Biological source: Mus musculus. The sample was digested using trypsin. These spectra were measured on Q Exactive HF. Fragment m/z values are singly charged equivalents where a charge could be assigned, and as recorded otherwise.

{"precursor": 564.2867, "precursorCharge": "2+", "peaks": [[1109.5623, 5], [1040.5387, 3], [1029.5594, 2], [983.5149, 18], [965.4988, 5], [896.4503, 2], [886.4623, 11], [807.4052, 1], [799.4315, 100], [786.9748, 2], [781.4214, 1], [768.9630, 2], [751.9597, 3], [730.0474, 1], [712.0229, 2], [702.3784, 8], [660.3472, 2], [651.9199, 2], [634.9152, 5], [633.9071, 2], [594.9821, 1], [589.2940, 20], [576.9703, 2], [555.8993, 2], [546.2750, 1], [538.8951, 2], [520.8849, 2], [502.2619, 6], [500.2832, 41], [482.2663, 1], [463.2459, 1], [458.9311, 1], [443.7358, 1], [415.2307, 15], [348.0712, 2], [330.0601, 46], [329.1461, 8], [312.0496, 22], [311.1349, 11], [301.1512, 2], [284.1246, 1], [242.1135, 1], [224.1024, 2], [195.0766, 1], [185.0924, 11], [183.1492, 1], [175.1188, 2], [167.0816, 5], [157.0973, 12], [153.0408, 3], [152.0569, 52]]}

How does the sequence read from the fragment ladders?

The neutral mass of the precursor (m/z 564.2867, 2+) is 1126.559 Da.

Take water plus a proton (19.018) as the start and read the y series from the C-terminus:
y(n) 415.2307: +396.2129 = residues left unassigned
y(n) 502.2619: +87.0312 = S
y(n) 589.2940: +87.0321 = S
y(n) 702.3784: +113.0844 = L/I
y(n) 799.4315: +97.0531 = P
y(n) 886.4623: +87.0308 = S
y(n) 983.5149: +97.0526 = P
y(n) 1040.5387: +57.0238 = G
Remainder from the last y ion to MH+: 87.03 = S

b ladder as read from the N-terminus, with a proton (1.007) as the base:
b(n) 242.1135: +241.1062 = residues left unassigned
b(n) 329.1461: +87.0326 = S

Reading, N- to C-terminus: SGPSPLSS[gap 396.2129] (unresolved stretches are given as masses). L stands for leucine or isoleucine, which have the same mass.

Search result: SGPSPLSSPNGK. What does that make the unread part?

The gap of 396.2129 is PNGK, calculated 396.212.
The peptide's calculated mass is 1126.562 Da.

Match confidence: confident, 99%
Annotated peaks: 415.2307 y4, 502.2619 y5, 589.2940 y6, 702.3784 y7, 799.4315 y8, 886.4623 y9, 443.7358 y9++, 983.5149 y10, 1040.5387 y11, 242.1135 b3, 329.1461 b4, 301.1512 y3-NH3, 781.4214 y8-H2O, 965.4988 y10-H2O, 224.1024 b3-H2O, 311.1349 b4-H2O, 157.0973 int PS-CO, 167.0816 int PS-H2O, 185.0924 int PS